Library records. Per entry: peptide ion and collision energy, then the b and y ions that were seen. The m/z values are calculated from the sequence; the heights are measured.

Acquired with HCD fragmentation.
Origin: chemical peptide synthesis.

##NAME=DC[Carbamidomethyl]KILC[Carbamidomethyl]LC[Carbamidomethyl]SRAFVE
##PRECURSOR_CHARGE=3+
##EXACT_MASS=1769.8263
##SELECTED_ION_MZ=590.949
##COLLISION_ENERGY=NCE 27
(148.060, 999) <y1>
(247.129, 223) <y2>
(276.065, 81) <b2>
(395.683, 124) <b6^2>
(404.160, 33) <b3>
(434.703, 38) <y7^2>
(452.225, 36) <b7^2>
(517.244, 70) <b4>
(630.328, 85) <b5>
(653.807, 76) <b10^2>
(689.325, 385) <b11^2>
(708.367, 177) <y6>
(748.392, 116) <y12^2>
(762.860, 635) <b12^2>
(790.359, 95) <b6>
(812.394, 296) <b13^2>
(868.398, 190) <y7>
(981.482, 76) <y8>

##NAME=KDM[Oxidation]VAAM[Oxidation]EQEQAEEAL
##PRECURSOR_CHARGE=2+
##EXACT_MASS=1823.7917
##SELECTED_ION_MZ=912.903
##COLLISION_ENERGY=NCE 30
(132.102, 325) <y1>
(203.139, 229) <y2>
(244.129, 96) <b2>
(332.182, 108) <y3>
(391.165, 98) <b3>
(490.233, 442) <b4>
(561.270, 594) <b5>
(583.247, 262) <b10^2>
(632.307, 498) <b6>
(647.276, 260) <b11^2>
(682.795, 999) <b12^2>
(747.316, 268) <b13^2>
(779.343, 320) <b7>
(811.837, 172) <b14^2>
(908.385, 169) <b8>
(1036.444, 275) <b9>
(1165.486, 468) <b10>
(1293.545, 256) <b11>
(1364.582, 127) <b12>

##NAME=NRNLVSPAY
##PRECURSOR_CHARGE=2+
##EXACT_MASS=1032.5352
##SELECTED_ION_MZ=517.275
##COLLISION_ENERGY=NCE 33
(182.081, 473) <y1>
(249.643, 15) <b4^2>
(253.118, 144) <y2>
(271.151, 43) <b2>
(299.177, 24) <b5^2>
(342.693, 92) <b6^2>
(350.171, 584) <y3>
(385.194, 63) <b3>
(391.219, 154) <b7^2>
(426.738, 17) <b8^2>
(437.203, 205) <y4>
(498.278, 238) <b4>
(597.347, 609) <b5>
(684.379, 999) <b6>
(781.432, 10) <b7>
(852.469, 397) <b8>

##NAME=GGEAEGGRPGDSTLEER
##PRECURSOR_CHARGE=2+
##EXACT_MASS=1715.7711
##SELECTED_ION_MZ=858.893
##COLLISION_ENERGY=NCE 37
(115.050, 123) <b2>
(175.119, 999) <y1>
(244.093, 466) <b3>
(304.162, 584) <y2>
(315.130, 201) <b4>
(433.204, 132) <y3>
(444.173, 108) <b5>
(637.310, 320) <y12^2>
(714.317, 324) <b8>
(734.368, 936) <y6>
(737.350, 329) <y14^2>
(849.395, 97) <y7>
(983.418, 894) <b11>
(1003.469, 979) <y9>
(1171.497, 117) <b13>
(1413.624, 155) <b15>

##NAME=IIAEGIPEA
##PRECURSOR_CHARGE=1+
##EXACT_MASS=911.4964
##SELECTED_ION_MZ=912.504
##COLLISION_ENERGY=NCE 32
(219.098, 51) <y2>
(227.175, 214) <b2>
(298.213, 113) <b3>
(316.150, 999) <y3>
(427.255, 51) <b4>
(429.234, 34) <y4>
(484.277, 656) <b5>
(597.361, 45) <b6>

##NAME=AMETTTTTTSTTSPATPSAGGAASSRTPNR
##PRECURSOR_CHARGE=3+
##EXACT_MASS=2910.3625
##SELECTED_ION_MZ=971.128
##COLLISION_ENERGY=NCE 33
(175.119, 77) <y1>
(203.085, 296) <b2>
(332.127, 180) <b3>
(386.215, 69) <y3>
(433.175, 155) <b4>
(487.262, 51) <y4>
(534.223, 40) <b5>
(537.276, 66) <y11^2>
(572.794, 60) <y12^2>
(664.837, 559) <y14^2>
(715.361, 109) <y15^2>
(750.879, 50) <y16^2>
(799.406, 776) <y17^2>
(842.922, 470) <y18^2>
(893.446, 489) <y19^2>
(943.969, 550) <y20^2>
(987.485, 924) <y21^2>
(1038.009, 984) <y22^2>
(1088.533, 999) <y23^2>
(1139.057, 864) <y24^2>
(1189.581, 664) <y25^2>
(1240.105, 383) <y26^2>
(1290.628, 291) <y27^2>
(1328.667, 66) <y14>
(1355.150, 218) <y28^2>

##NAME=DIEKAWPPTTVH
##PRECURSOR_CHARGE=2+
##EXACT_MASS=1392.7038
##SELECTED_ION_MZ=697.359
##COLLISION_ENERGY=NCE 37
(156.077, 999) <y1>
(229.118, 131) <b2>
(255.145, 65) <y2>
(356.193, 45) <y3>
(358.161, 56) <b3>
(420.716, 16) <b7^2>
(457.241, 28) <y4>
(486.256, 30) <b4>
(554.293, 86) <y5>
(557.293, 181) <b5>
(651.346, 521) <y6>
(743.372, 49) <b6>
(837.425, 49) <y7>
(840.425, 22) <b7>

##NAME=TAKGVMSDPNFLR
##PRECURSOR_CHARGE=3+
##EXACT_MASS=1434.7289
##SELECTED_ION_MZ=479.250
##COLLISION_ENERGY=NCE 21
(173.092, 42) <b2>
(175.119, 22) <y1>
(288.203, 42) <y2>
(294.662, 38) <b6^2>
(301.187, 5) <b3>
(323.687, 999) <y5^2>
(338.178, 25) <b7^2>
(358.208, 8) <b4>
(381.201, 76) <y6^2>
(395.692, 217) <b8^2>
(435.271, 97) <y3>
(444.218, 27) <b9^2>
(457.277, 120) <b5>
(490.237, 12) <y8^2>
(501.240, 16) <b10^2>
(549.314, 126) <y4>
(574.774, 7) <b11^2>
(588.317, 118) <b6>
(632.329, 29) <y11^2>
(646.367, 577) <y5>
(675.349, 60) <b7>
(761.394, 60) <y6>
(790.376, 392) <b8>
(848.426, 73) <y7>
(1001.472, 6) <b10>

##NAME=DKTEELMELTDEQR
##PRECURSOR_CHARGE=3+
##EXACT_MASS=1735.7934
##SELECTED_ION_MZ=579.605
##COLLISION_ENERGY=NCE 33
(173.092, 39) <b3^2>
(175.119, 223) <y1>
(244.129, 66) <b2>
(303.178, 224) <y2>
(324.651, 68) <y5^2>
(345.177, 32) <b3>
(358.677, 14) <b6^2>
(381.193, 18) <y6^2>
(432.220, 306) <y3>
(474.219, 40) <b4>
(511.235, 13) <y8^2>
(547.247, 519) <y4>
(595.784, 18) <b10^2>
(603.262, 164) <b5>
(648.295, 999) <y5>
(716.346, 399) <b6>
(761.379, 482) <y6>
(811.391, 35) <y13^2>
(847.387, 171) <b7>
(890.421, 298) <y7>
(976.429, 239) <b8>
(1021.462, 51) <y8>
(1089.513, 31) <b9>